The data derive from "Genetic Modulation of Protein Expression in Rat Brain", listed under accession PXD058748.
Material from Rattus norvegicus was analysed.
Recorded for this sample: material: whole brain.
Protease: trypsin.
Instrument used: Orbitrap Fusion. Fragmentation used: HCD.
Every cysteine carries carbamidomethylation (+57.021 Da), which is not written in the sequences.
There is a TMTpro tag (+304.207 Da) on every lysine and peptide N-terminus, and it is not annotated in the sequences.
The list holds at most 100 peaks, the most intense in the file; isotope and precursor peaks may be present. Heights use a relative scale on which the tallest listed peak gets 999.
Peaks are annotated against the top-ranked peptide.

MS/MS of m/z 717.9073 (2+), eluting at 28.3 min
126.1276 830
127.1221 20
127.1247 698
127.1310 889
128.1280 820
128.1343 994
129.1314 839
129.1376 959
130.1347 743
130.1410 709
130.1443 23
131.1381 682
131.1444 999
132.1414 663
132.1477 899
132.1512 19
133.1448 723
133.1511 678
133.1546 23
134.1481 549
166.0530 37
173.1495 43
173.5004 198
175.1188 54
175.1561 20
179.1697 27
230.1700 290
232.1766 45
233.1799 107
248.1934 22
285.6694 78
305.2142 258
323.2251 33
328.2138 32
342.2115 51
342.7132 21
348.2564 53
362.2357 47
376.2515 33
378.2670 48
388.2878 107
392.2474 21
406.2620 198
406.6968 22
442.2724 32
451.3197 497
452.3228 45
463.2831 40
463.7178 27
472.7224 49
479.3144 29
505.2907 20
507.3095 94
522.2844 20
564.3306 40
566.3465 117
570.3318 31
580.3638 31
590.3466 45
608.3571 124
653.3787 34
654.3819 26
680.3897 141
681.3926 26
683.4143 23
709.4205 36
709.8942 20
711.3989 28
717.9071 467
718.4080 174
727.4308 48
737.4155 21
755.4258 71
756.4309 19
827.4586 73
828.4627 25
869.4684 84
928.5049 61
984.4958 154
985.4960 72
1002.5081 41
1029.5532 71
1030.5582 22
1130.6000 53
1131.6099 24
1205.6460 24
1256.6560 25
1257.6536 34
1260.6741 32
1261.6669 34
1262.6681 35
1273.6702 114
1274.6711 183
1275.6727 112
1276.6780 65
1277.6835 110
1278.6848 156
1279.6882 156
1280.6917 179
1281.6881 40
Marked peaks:
y1 +K 451.3197
y2 +D 566.3465
y3 +N 680.3897
y4 +F 827.4586
y5 +T 928.5049
y6 +T 1029.5532
b1 +T 406.2620
b2 +T 507.3095
b3 +T 608.3571
b4 +F 755.4258
b5 +N 869.4684
b6 +D 984.4958
b3-H2O 590.3466
b4-H2O 737.4155
a1 378.2670
a2 479.3144
a3 580.3638
a4 727.4308
precursor(2+) 717.9071
intact tag 305.2142
reporter 126.1276
reporter 127.1221
reporter 127.1247
reporter 127.1310
reporter 128.1280
reporter 128.1343
reporter 129.1314
reporter 129.1376
reporter 130.1347
reporter 130.1410
reporter 130.1443
reporter 131.1381
reporter 131.1444
reporter 132.1414
reporter 132.1477
reporter 132.1512
reporter 133.1448
reporter 133.1511
reporter 133.1546
reporter 134.1481
y1 iso1 452.3228
y3 iso1 681.3926
precursor(2+) iso1 718.4080
b4 iso1 756.4309
y4 iso1 828.4627
b6 iso1 985.4960
y6 iso1 1030.5582
Leading candidate: TTTFNDK (99%)
Mods: only the fixed ones
Molecular formula: C51[13C]14H105N11[15N]4O20
Monoisotopic mass: 1433.8011 Da
Explained intensity: 83%
Measured neutral mass: 1433.800 Da
Residues whose order the peaks leave open: none